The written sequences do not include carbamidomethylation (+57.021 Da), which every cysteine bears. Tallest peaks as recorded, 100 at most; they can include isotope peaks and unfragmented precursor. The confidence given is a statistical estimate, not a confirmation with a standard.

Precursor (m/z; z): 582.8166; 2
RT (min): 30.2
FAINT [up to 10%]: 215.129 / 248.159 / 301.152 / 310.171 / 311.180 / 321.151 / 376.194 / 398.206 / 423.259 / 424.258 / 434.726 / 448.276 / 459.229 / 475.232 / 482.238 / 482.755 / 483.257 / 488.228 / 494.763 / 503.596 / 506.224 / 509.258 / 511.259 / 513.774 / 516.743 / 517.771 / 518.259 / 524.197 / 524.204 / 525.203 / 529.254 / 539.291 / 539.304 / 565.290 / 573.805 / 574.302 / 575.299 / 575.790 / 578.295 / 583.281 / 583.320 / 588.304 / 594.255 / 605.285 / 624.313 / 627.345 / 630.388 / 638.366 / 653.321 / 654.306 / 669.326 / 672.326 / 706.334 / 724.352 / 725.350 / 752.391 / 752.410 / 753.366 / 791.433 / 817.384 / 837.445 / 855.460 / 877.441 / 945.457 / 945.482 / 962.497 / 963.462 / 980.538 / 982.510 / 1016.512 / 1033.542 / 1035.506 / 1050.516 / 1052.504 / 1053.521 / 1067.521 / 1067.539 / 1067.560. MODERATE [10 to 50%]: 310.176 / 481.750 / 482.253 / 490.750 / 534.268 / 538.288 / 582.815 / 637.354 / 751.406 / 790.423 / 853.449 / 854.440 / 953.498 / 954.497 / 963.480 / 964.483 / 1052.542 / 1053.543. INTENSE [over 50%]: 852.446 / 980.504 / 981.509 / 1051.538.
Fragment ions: 301.152 AQT internal; 310.176 y2+; 311.180 y2+ M+1; 423.259 y3+; 424.258 y3+ M+1; 481.750 y8-H2O++; 482.238 y8-NH3++; 482.253 y8-H2O++ M+1; 482.755 y8-H2O++ M+2; 490.750 y8++; 538.288 y4+; 539.291 y4+ M+1; 573.805 prec-H2O++; 574.302 prec-H2O++ M+1; 582.815 prec++; 583.320 prec++ M+1; 627.345 b6+; 637.354 y5+; 724.352 b7-H2O+; 725.350 b7-NH3+; 751.406 y6+; 752.410 y6+ M+1; 837.445 b8-H2O+; 852.446 y7+; 853.449 y7+ M+1; 855.460 b8+; 962.497 y8-H2O+; 963.480 y8-NH3+; 964.483 y8-NH3+ M+1; 980.504 y8+; 981.509 y8+ M+1; 982.510 y8+ M+2; 1033.542 y9-H2O+; 1051.538 y9+; 1052.542 y9+ M+1; 1053.543 y9+ M+2
Call: IAQTNVDLYK, 0.99
Mods: none; Precursor error: +0.0 ppm; Bonds covered: 8 of 9; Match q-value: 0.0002; Protein: Dihydromethanophenazine:CoB--CoM heterodisulfide reductase subunit D (NEF87_000687, A0ABY6HLL8); Protein positions: 208-217; Observed mass: 1163.619 Da

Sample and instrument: The sample was sourced from Candidatus Lokiarchaeum ossiferum. The digesting enzyme was trypsin. For these measurements the instrument was timsTOF HT.